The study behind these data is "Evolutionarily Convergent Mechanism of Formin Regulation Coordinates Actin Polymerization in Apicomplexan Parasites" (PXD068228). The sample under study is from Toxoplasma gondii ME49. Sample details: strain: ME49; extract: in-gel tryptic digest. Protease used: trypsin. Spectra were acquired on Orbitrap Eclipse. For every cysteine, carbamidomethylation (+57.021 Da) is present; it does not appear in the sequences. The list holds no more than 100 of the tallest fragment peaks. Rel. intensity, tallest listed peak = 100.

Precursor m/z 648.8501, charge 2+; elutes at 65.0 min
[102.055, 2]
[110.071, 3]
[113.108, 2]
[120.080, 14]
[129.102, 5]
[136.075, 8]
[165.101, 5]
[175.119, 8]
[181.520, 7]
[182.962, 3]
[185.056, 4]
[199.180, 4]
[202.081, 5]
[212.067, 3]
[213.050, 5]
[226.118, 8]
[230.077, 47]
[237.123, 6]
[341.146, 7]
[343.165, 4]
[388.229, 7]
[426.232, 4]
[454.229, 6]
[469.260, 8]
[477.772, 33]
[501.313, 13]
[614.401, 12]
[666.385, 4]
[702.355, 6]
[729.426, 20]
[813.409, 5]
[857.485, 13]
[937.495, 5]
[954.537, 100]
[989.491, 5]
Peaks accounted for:
y1 +R 175.119
y3 +VN 388.229
y4 +I 501.313
y5 +I 614.401
y6 +D 729.426
y7 +Q 857.485
y8 +P 954.537
y8++ 477.772
b2 +DN 230.077
b3 +L 343.165
y8-NH3++ 469.260
b2-H2O 212.067
b2-NH3 213.050
a2 202.081
internal PQ 226.118
internal PQD 341.146
internal LPQD 454.229
internal PQDIIV 666.385
Candidate peptides:
- DNLPQDIIVNR 99%
Calculated mass: 1295.6834 Da
Share of listed intensity explained: 78%
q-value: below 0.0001
Protein: START domain-containing protein (TGME49_223150, S8G8A6)
Position in protein: 124-134
Taxon: Toxoplasma gondii
Neutral mass: 1295.686 Da
Order taken from the database: D1-N2, V9-N10